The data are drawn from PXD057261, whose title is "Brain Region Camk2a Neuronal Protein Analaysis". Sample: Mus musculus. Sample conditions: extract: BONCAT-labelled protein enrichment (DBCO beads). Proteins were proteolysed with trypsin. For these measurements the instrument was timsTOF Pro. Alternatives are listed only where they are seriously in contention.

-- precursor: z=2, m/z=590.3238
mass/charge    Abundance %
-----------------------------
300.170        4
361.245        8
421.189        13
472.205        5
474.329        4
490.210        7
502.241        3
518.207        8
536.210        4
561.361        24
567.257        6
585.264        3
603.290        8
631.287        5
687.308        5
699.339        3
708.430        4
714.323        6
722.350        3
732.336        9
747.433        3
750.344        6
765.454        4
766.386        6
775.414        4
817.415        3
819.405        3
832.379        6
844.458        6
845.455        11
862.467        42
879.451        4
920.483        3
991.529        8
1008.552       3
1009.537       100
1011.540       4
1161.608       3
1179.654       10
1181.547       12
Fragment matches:
  361.245 y3
  474.329 y4
  561.361 y5
  708.430 y6
  765.454 y7
  862.467 y8
  1009.537 y9
  819.405 b8
  844.458 y8-H2O
  991.529 y9-H2O
  300.170 b3-H2O
Proposed peptide: GIFN[Ammonia-loss]GFSITLK
Confidence: 0.75
Alternatives: other - 0.25
Neutral mass: 1178.633 Da